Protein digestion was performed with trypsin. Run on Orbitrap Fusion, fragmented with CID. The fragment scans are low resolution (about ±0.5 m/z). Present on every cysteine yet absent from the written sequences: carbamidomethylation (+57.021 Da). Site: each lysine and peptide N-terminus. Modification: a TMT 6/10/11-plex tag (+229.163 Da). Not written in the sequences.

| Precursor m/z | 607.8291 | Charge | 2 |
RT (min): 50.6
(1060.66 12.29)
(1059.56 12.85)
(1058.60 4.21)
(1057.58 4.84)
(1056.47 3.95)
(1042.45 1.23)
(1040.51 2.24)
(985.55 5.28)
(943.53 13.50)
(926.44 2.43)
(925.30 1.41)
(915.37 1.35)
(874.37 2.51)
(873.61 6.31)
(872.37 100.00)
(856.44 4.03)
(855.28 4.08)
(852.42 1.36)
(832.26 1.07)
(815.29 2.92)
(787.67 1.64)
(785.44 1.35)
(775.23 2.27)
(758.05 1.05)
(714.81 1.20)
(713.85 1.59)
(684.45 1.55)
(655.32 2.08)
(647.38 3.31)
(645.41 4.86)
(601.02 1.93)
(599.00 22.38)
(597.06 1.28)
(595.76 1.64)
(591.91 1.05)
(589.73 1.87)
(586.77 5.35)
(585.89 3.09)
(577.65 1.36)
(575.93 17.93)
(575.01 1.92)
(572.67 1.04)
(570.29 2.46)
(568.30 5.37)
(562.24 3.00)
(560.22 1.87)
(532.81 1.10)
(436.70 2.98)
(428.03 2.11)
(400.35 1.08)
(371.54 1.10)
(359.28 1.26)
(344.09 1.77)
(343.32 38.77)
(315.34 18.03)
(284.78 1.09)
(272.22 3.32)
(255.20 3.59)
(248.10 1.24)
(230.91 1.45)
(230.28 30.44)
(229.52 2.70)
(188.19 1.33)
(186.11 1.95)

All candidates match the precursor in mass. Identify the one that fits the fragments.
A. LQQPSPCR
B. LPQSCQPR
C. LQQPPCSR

Answer: B, LPQSCQPR. Totals of matched b and y ions: 5 for A, 13 for B and 5 for C.

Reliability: 0.99
Peak assignments: 872.37 = y7 | 343.32 = b1 | 599.00 = precursor-H2O^2+ | 315.34 = a1 | 943.53 = b6 | 568.30 = b3 | 255.20 = y2-NH3 | 272.22 = y2 | 647.38 = y5 | 436.70 = y7^2+ | 926.44 = b6-NH3 | 1040.51 = b7 | 655.32 = b4